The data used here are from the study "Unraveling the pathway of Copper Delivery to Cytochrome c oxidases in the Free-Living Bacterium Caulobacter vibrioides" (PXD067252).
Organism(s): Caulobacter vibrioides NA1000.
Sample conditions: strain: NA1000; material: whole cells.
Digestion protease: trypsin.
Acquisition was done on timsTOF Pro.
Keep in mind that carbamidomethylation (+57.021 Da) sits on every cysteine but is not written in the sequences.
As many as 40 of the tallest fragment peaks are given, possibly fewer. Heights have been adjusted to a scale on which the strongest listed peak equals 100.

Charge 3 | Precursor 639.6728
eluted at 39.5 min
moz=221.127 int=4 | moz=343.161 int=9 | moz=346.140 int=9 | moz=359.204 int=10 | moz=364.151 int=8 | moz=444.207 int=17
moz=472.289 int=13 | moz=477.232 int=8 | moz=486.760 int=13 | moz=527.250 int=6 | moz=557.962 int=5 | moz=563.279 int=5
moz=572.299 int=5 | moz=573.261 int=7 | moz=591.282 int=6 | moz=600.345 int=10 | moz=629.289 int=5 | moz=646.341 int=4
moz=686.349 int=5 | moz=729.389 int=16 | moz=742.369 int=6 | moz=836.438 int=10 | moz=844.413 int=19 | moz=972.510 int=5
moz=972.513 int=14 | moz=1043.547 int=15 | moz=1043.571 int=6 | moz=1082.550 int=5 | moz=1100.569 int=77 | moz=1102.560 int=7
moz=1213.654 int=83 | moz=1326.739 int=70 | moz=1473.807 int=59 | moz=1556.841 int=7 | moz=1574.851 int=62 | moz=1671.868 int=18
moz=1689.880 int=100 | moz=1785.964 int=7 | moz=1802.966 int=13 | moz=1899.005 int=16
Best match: GGLDTFLLGAKDEQLSPR
Conf.: 99%
Could also be: none found
PTMs: none
Calculated monoisotopic mass: 1916.0003 Da
Intensity explained: 89%
Bonds covered: 14 of 17
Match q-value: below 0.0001
Protein match: Large ribosomal subunit protein bL28 (rpmB, B8H0R5)
Position in protein: 63-80
Ion assignments:
mz,ion
343.16,b4
346.14,internal DTF-18
359.20,y3
364.15,internal DTF
444.21,b5
472.29,y4
477.23,internal LDTF
486.76,y8^2
563.28,a6
573.26,b6-18
591.28,b6
600.35,y5
686.35,b7-18
729.39,y6
836.44,y15-18^2
844.41,y7
972.51,y8
1043.55,y9
1082.55,y10-18
1100.57,y10
1213.65,y11
1326.74,y12
1473.81,y13
1556.84,y14-18
1574.85,y14
1671.87,y15-18
1689.88,y15
1802.97,y16